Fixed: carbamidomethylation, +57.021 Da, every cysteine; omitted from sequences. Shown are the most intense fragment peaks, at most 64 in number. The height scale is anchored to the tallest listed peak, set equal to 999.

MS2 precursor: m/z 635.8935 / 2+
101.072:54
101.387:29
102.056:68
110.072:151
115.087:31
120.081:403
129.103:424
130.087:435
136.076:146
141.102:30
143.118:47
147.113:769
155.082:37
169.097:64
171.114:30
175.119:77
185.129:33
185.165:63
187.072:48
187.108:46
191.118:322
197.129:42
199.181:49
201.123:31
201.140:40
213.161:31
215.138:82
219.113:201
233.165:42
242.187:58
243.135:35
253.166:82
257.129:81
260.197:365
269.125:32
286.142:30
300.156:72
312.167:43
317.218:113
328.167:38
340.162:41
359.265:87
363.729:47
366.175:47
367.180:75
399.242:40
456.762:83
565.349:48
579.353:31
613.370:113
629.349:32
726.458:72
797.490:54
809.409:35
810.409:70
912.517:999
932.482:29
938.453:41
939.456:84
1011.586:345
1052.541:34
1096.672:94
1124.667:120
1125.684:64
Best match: LRETILADVIK
How sure: 0.99
Mods: none
Calculated monoisotopic mass: 1269.7656 Da
Matched intensity: 63%
Bonds covered: 8 of 10
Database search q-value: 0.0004
Protein's organism: Caenorhabditis elegans
Measured neutral mass: 1269.772 Da
Order not fixed by the main ion series: R2-E3, T4-I5
Assignments: 102.06: imm E; 129.10: y1-H2O; 130.09: y1-NH3; 147.11: y1; 185.13: internal LA; 185.17: internal VI-CO; 187.07: internal AD; 197.13: internal TI-H2O; 213.16: internal VI; 215.14: internal TI; 242.19: y2-H2O; 253.17: b2-NH3; 260.20: y2; 286.14: internal ADV; 300.16: internal LAD; 359.27: y3; 363.73: b6^2; 399.24: b3; 456.76: b8^2; 579.35: y10^2; 613.37: b5; 726.46: b6; 797.49: b7; 912.52: b8; 1011.59: b9; 1096.67: a10; 1124.67: b10

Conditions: The study's record names Caenorhabditis elegans and Homo sapiens. Enzymatic digestion was performed using trypsin. Spectra were recorded on Q Exactive HF using HCD fragmentation.